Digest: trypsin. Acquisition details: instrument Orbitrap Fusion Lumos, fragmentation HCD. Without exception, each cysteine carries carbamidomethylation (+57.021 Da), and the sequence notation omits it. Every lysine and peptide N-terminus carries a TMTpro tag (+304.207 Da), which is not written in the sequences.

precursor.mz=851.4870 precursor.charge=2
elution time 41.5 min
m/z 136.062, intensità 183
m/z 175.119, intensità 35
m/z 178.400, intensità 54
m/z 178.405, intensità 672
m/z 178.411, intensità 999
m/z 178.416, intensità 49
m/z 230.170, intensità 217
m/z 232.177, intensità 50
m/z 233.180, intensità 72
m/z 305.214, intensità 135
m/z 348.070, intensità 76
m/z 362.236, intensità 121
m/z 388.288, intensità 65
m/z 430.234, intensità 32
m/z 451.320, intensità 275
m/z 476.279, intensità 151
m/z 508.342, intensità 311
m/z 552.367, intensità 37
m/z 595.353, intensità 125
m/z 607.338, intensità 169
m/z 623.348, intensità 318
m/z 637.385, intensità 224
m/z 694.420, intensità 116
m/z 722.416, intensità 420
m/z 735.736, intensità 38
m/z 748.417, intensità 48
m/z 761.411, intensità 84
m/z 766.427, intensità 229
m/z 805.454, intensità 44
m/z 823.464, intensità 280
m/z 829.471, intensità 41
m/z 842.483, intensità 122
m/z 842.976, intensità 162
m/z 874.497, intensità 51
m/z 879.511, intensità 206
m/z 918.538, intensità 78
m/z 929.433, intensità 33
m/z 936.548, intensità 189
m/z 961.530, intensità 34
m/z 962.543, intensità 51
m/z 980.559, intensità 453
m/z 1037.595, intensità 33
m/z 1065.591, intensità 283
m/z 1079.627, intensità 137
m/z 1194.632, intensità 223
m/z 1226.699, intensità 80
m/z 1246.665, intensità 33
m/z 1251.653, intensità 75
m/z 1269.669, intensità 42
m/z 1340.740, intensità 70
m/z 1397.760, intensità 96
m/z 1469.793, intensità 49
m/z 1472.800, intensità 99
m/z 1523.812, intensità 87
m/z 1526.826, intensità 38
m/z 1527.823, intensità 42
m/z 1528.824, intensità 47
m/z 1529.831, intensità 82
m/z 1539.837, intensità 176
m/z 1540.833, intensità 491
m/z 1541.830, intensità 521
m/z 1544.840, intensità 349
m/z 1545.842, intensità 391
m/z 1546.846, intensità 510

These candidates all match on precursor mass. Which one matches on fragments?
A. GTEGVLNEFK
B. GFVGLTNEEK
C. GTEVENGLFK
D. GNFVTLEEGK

The answer is D. b and y ions matched to peaks: 5 for A, 7 for B, 4 for C and 18 for D.

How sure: near certain, 99%
Peaks accounted for: 451.320 = y(1), 508.342 = y(2), 637.385 = y(3), 766.427 = y(4), 879.511 = y(5), 980.559 = y(6), 1079.627 = y(7), 1226.699 = y(8), 1340.740 = y(9), 362.236 = b(1), 476.279 = b(2), 623.348 = b(3), 722.416 = b(4), 823.464 = b(5), 936.548 = b(6), 1065.591 = b(7), 1194.632 = b(8), 1251.653 = b(9), 748.417 = y(4)-H2O, 962.543 = y(6)-H2O, 805.454 = b(5)-H2O, 918.538 = b(6)-H2O, 595.353 = a(3), 694.420 = a(4), 1037.595 = a(7), 842.483 = precursor-H2O(2+), 842.976 = precursor-NH3(2+), 305.214 = cleaved tag